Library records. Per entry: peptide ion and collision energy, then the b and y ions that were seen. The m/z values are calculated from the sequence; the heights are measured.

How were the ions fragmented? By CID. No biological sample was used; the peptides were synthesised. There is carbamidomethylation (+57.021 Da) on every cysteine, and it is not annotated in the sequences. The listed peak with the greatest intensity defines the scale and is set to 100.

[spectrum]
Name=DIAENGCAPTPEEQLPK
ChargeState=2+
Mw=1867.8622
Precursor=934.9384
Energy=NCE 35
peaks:
[357.250,4] <y3>
[429.198,2] <b4>
[485.308,3] <y4>
[519.777,1] <y9(2+)>
[543.241,3] <b5>
[600.262,3] <b6>
[614.351,10] <y5>
[720.843,6] <y13(2+)>
[743.393,12] <y6>
[760.293,9] <b7>
[785.364,13] <y14(2+)>
[820.883,31] <y15(2+)>
[831.330,23] <b8>
[840.446,56] <y7>
[877.425,1] <y16(2+)>
[941.494,3] <y8>
[1029.431,18] <b10>
[1038.547,100] <y9>
[1109.584,40] <y10>
[1255.526,5] <b12>
[1269.614,8] <y11>
[1326.636,14] <y12>
[1384.568,3] <b13>
[1440.679,8] <y13>
[1512.627,5] <b14>
[1569.721,1] <y14>
[1625.711,18] <b15>

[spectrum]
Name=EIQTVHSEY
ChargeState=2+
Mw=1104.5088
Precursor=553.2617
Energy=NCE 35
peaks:
[182.081,18] <y1>
[243.134,3] <b2>
[311.124,1] <y2>
[371.193,3] <b3>
[398.156,3] <y3>
[432.198,12] <y7(2+)>
[462.725,6] <b8(2+)>
[472.240,2] <b4>
[535.215,100] <y4>
[571.309,2] <b5>
[634.283,11] <y5>
[708.367,2] <b6>
[735.331,26] <y6>
[795.400,1] <b7>
[863.389,11] <y7>
[924.442,11] <b8>

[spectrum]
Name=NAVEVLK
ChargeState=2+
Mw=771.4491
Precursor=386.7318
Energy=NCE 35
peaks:
[147.113,5] <y1>
[186.087,38] <b2>
[260.197,4] <y2>
[285.156,14] <b3>
[294.192,1] <y5(2+)>
[329.710,3] <y6(2+)>
[359.265,5] <y3>
[414.198,1] <b4>
[488.308,40] <y4>
[513.267,1] <b5>
[587.376,100] <y5>
[626.351,3] <b6>
[658.413,9] <y6>

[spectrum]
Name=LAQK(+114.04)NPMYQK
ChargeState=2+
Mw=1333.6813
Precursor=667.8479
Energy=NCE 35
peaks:
[275.171,16] <y2>
[313.187,9] <b3>
[438.235,53] <y3>
[511.758,3] <y7(2+)>
[555.325,51] <b4>
[569.275,9] <y4>
[575.787,50] <y8(2+)>
[594.795,2] <b9(2+)>
[611.306,76] <y9(2+)>
[766.421,3] <b6>
[780.371,100] <y6>
[897.461,30] <b7>
[1022.509,48] <y7>
[1060.524,27] <b8>
[1150.567,7] <y8>
[1188.583,19] <b9>

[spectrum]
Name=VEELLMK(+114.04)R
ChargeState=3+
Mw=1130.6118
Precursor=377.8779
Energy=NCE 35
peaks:
[175.119,19] <y1>
[209.132,6] <y2(2+)>
[229.118,72] <b2>
[274.652,59] <y3(2+)>
[331.194,31] <y4(2+)>
[358.161,34] <b3>
[387.736,15] <y5(2+)>
[417.257,90] <y2>
[452.258,97] <y6(2+)>
[471.245,100] <b4>
[479.257,7] <b7(2+)>
[516.779,67] <y7(2+)>
[548.297,86] <y3>
[584.329,45] <b5>
[661.381,10] <y4>
[715.370,3] <b6>
[774.465,2] <y5>

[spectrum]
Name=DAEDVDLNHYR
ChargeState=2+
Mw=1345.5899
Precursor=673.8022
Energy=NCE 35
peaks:
[316.114,10] <b3>
[338.182,22] <y2>
[351.688,4] <y5(2+)>
[409.201,4] <y6(2+)>
[431.141,31] <b4>
[458.735,25] <y7(2+)>
[475.241,24] <y3>
[516.249,32] <y8(2+)>
[530.209,16] <b5>
[580.770,39] <y9(2+)>
[589.284,41] <y4>
[616.289,56] <y10(2+)>
[645.236,15] <b6>
[702.368,53] <y5>
[758.320,10] <b7>
[817.395,100] <y6>
[872.363,3] <b8>
[916.464,38] <y7>
[1009.422,21] <b9>
[1031.490,28] <y8>
[1160.533,6] <y9>
[1172.485,9] <b10>

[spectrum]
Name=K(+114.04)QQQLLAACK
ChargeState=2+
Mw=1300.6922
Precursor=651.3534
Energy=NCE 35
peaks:
[281.655,2] <y5(2+)>
[307.143,47] <y2>
[371.204,26] <b2>
[378.181,58] <y3>
[402.226,3] <y7(2+)>
[427.248,8] <b6(2+)>
[449.218,100] <y4>
[462.767,15] <b7(2+)>
[466.255,9] <y8(2+)>
[498.285,10] <b8(2+)>
[499.262,18] <b3>
[530.284,19] <y9(2+)>
[562.302,66] <y5>
[578.301,28] <b9(2+)>
[627.321,30] <b4>
[675.386,34] <y6>
[740.405,40] <b5>
[803.444,41] <y7>
[853.489,62] <b6>
[924.526,60] <b7>
[931.503,90] <y8>
[995.563,51] <b8>
[1059.562,13] <y9>
[1155.594,26] <b9>

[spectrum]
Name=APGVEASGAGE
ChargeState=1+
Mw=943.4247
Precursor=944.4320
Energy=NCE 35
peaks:
[325.187,2] <b4>
[333.140,1] <y4>
[420.173,6] <y5>
[454.230,40] <b5>
[491.210,9] <y6>
[525.267,24] <b6>
[612.299,20] <b7>
[620.252,10] <y7>
[669.320,29] <b8>
[719.321,3] <y8>
[740.357,100] <b9>
[776.342,15] <y9>
[797.379,30] <b10>
[873.395,19] <y10>

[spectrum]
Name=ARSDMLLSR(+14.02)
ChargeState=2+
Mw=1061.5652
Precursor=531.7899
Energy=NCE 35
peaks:
[189.135,31] <y1>
[228.146,11] <b2>
[276.167,5] <y2>
[281.126,1] <b5(2+)>
[315.178,5] <b3>
[317.191,2] <y5(2+)>
[374.705,2] <y6(2+)>
[389.251,18] <y3>
[418.221,4] <y7(2+)>
[430.204,87] <b4>
[437.726,1] <b8(2+)>
[496.271,10] <y8(2+)>
[502.335,19] <y4>
[561.245,7] <b5>
[633.375,100] <y5>
[674.329,19] <b6>
[748.402,13] <y6>
[787.413,25] <b7>
[835.434,48] <y7>
[874.445,28] <b8>

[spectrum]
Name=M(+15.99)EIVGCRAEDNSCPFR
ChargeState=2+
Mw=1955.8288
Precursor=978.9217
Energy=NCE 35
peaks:
[780.346,100] <y6>
[840.883,29] <y14(2+)>
[895.373,12] <y7>
[933.428,29] <b8>
[1177.498,53] <b10>

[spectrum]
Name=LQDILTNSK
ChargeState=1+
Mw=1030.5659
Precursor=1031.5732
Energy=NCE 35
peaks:
[348.188,24] <y3>
[357.177,38] <b3>
[449.235,88] <y4>
[470.261,28] <b4>
[562.320,81] <y5>
[583.345,16] <b5>
[675.404,100] <y6>
[684.393,17] <b6>
[790.430,72] <y7>
[798.436,14] <b7>
[885.468,27] <b8>
[918.489,6] <y8>

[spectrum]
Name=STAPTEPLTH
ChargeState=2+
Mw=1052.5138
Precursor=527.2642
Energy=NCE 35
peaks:
[189.087,4] <b2>
[260.124,5] <b3>
[357.177,1] <b4>
[397.706,100] <y7(2+)>
[433.224,84] <y8(2+)>
[467.261,14] <y4>
[483.748,2] <y9(2+)>
[587.267,6] <b6>
[596.304,3] <y5>
[697.352,5] <y6>
[794.404,67] <y7>
[865.441,16] <y8>

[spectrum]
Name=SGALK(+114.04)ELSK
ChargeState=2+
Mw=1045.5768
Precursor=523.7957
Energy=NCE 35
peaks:
[216.098,38] <b3>
[234.145,46] <y2>
[286.164,12] <b5(2+)>
[329.182,15] <b4>
[347.229,15] <y3>
[350.685,1] <b6(2+)>
[359.708,9] <y5(2+)>
[407.227,5] <b7(2+)>
[416.250,49] <y6(2+)>
[450.743,5] <b8(2+)>
[451.769,67] <y7(2+)>
[476.271,52] <y4>
[480.280,19] <y8(2+)>
[571.320,36] <b5>
[700.362,21] <b6>
[718.409,100] <y5>
[813.446,48] <b7>
[831.493,33] <y6>
[900.479,30] <b8>
[902.531,6] <y7>

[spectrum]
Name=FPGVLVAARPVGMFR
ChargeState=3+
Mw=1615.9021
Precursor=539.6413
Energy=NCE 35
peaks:
[245.128,4] <b2>
[302.150,2] <b3>
[401.218,6] <b4>
[456.277,10] <b9(2+)>
[467.258,4] <y8(2+)>
[502.777,19] <y9(2+)>
[514.302,5] <b5>
[552.311,19] <y10(2+)>
[609.318,50] <y5>
[613.371,2] <b6>
[658.387,11] <y12(2+)>
[686.898,100] <y13(2+)>
[706.370,6] <y6>
[735.424,25] <y14(2+)>